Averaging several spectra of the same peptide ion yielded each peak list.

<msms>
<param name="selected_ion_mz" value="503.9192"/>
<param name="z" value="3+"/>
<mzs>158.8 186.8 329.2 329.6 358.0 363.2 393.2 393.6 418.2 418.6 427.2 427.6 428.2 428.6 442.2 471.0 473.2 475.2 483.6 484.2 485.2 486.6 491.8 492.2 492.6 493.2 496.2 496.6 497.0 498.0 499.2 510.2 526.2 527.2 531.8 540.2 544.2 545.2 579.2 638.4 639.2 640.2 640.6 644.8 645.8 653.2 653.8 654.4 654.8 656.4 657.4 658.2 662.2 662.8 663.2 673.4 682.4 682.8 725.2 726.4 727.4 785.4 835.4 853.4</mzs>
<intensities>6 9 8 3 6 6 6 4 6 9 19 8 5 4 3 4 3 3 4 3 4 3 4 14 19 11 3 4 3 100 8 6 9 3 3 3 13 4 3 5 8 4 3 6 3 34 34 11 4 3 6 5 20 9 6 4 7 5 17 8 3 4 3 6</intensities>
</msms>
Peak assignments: y4 (510.2), y6 +SQ (725.2), y7 +Q (853.4), y7++ (427.2), y11++ (662.2), b2 +SV (186.8), b5 +DEL (544.2), b6 +L (657.4), b7 +Q (785.4), y11-H2O++ (653.2), b5-H2O (526.2), y7-NH3++ or y7-H2O++ (418.6), y4-H2O or b9-H2O++ (492.2), b11++ or b6-H2O (639.2), precursor-H2O+++ (498.0), b5-H2O isotope (527.2), b5 isotope (545.2)
Shortlist: {"SVDELLQSQEFSK": "firm, 99%"}
Chemical formula: C65H104N16O25
Bonds covered: 5 of 12

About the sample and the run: Sample source (organism): Danio rerio. Fragmentation technique: CID. Fragment tolerance: 0.5 m/z.